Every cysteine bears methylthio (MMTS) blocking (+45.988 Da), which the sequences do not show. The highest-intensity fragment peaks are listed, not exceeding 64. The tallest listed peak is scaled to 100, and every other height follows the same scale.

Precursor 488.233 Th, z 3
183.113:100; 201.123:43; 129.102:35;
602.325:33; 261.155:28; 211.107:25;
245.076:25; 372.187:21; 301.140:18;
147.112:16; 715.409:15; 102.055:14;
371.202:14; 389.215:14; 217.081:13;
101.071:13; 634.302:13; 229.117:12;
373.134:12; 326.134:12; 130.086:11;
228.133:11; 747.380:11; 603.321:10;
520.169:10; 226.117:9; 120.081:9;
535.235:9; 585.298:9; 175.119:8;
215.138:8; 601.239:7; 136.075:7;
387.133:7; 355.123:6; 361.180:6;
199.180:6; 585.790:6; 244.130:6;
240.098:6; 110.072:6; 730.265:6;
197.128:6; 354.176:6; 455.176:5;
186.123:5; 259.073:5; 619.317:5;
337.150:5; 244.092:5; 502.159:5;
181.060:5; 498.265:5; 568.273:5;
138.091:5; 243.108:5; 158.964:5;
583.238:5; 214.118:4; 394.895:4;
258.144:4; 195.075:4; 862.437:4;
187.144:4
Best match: EVDEQM(ox)LNVQNK (confidence 0.99)
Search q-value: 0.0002
Measured neutral mass: 1461.677 Da
Order not shown by the fragments: E1-V2, D3-Q5, N8-V9
Peak labels: immonium Q at 101.071 | a1 at 102.055 | y1-H2O at 129.102 | y1-NH3 at 130.086 | y1 at 147.112 | a2 at 201.123 | b2-H2O at 211.107 | b2 at 229.117 | y2-NH3 at 244.130 | y2 at 261.155 | b3-H2O at 326.134 | internal DEQ-H2O at 355.123 | y3-H2O at 371.202 | y3-NH3 at 372.187 | internal DEQ at 373.134 | y3 at 389.215 | b4-H2O at 455.176 | internal DEQM(ox) at 520.169 | b5-H2O at 583.238 | y5-NH3 at 585.298 | b5 at 601.239 | y5 at 602.325 | y6 at 715.409 | b6-H2O at 730.265 | y7 at 862.437

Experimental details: The sample material stems from Homo sapiens. Recorded for this sample: strain: HEK293T; material: cells (anti-FLAG immunoprecipitate); treatment: empty vector control; time: 48 h after transfection; extract: glycine eluate, trypsin digest. Proteins were digested with trypsin. MS instrument: Q Exactive | fragmentation: HCD.